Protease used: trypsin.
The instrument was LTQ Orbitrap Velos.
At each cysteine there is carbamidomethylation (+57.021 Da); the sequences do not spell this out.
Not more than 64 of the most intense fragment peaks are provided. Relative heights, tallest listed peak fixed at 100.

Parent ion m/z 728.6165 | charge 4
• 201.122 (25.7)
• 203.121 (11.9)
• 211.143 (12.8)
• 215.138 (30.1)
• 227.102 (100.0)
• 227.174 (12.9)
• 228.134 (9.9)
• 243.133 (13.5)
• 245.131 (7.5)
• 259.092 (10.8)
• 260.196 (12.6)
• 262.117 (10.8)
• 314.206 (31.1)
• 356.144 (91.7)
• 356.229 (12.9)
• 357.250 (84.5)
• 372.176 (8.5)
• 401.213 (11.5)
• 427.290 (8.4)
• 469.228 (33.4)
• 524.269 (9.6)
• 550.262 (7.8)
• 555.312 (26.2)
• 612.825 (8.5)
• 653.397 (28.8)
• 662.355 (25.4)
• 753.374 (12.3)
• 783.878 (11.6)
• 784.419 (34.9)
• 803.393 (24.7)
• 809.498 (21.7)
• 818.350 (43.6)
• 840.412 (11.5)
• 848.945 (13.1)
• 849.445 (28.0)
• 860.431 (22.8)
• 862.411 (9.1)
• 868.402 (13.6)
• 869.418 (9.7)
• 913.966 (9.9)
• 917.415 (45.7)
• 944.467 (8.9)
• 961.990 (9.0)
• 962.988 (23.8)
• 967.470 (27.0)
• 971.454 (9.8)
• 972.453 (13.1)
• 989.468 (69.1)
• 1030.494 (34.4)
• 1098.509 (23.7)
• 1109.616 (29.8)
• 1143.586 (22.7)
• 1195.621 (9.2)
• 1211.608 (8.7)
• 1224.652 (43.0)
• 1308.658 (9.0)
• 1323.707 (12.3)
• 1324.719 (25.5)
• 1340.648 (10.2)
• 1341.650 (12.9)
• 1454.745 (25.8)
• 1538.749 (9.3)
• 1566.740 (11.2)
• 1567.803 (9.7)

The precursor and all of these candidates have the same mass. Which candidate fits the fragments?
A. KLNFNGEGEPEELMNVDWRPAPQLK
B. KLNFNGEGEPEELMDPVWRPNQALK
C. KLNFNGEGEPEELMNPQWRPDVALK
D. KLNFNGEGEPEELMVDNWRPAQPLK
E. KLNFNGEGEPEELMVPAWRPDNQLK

D
Matches (b and y ions) = 13 for A, 11 for B, 11 for C, 18 for D and 13 for E.

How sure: 0.99
Peak identities: 260.196 = y2 +LK, 357.250 = y3 +P, 653.397 = y6 +PAQ, 809.498 = y7 +R, 1109.616 = y9 +NW, 555.312 = y9^2+, 1224.652 = y10 +D, 612.825 = y10^2+, 1323.707 = y11 +V, 662.355 = y11^2+, 1454.745 = y12 +M, 784.419 = y13^2+ +L, 848.945 = y14^2+ +E, 961.990 = y16^2+ +PE, 356.229 = b3 +KLN, 803.393 = b7, 860.431 = b8 +G, 989.468 = b9 +E, 971.454 = b9-18, 972.453 = b9-17, 356.144 = internal-EPE, 372.176 = internal-EEL, 469.228 = internal-PEEL